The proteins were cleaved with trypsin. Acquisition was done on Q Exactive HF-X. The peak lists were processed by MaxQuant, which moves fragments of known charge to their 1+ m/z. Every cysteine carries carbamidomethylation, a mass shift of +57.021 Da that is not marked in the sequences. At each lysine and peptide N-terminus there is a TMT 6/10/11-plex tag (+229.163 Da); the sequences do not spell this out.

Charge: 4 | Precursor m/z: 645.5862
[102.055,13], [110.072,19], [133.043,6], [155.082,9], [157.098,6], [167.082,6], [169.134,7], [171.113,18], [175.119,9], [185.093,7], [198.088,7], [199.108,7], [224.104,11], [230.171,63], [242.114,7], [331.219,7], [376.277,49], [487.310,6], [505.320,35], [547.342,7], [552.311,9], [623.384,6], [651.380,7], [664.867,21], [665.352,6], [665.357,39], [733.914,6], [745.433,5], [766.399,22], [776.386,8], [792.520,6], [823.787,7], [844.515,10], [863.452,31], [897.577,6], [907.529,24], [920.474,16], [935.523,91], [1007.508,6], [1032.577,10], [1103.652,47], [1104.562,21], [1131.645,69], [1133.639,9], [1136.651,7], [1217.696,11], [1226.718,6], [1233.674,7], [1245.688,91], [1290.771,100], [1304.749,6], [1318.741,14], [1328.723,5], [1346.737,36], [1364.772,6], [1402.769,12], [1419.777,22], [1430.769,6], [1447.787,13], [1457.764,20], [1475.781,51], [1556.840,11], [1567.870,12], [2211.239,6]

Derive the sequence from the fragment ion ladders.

At charge 4+, a precursor m/z of 645.5862 gives a neutral mass of 2578.316 Da.

y series, read from the C-terminus, starting from water plus a proton (19.018):
y1 376.277: +357.259 = K(+229.16)
y2 505.320: +129.043 = E
y3 665.352: +160.032 = C(+57.02)
y4 766.399: +101.047 = T
y5 863.452: +97.053 = P
y6 920.474: +57.022 = G
y7 1007.508: +87.034 = S
y8 1104.562: +97.054 = P
From the last y ion up to MH+: 1474.76 = an unread stretch

b series, read from the N-terminus, beginning at a proton (1.007):
b(n) 935.523: +934.516 = an unread stretch
b(n) 1032.577: +97.054 = P
b(n) 1131.645: +99.068 = V
b(n) 1245.688: +114.043 = N
b(n) 1346.737: +101.049 = T
b(n) 1475.781: +129.044 = E

Together the steps give (934.516 Da)PVNTEPSGPTCEK, with each open stretch written as its mass.

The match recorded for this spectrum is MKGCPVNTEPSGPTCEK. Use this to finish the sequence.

Gap 934.516 -> [TMT6plex]-MK[TMT6plex]GC[Carbamidomethyl] (934.513)
Calculated mass 2578.316 Da; observed 2578.316 Da.

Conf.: 99%
Assignments: [(1245.688, "b7+"), (935.523, "b4+"), (1131.645, "b6+"), (230.171, "intact tag"), (1475.781, "b9+"), (376.277, "y1+"), (1103.652, "a6+"), (665.357, "b8-NH3++"), (1346.737, "b8+"), (505.320, "y2+"), (863.452, "y5+"), (907.529, "a4+"), (766.399, "y4+"), (1104.562, "y8+"), (664.867, "b8-H2O++"), (1457.764, "b9-H2O+"), (171.113, "internal PT-CO"), (920.474, "y6+"), (1318.741, "a8+"), (102.055, "immonium E"), (1447.787, "a9+"), (1217.696, "a7+"), (224.104, "internal PSG-H2O"), (1032.577, "b5+"), (155.082, "internal GP"), (242.114, "internal PSG"), (199.108, "internal PT"), (185.093, "internal PS"), (665.352, "y3+"), (167.082, "internal PS-H2O"), (157.098, "internal PS-CO"), (133.043, "immonium C(cam)"), (487.310, "y2-H2O+"), (1007.508, "y7+"), (1328.723, "b8-H2O+")]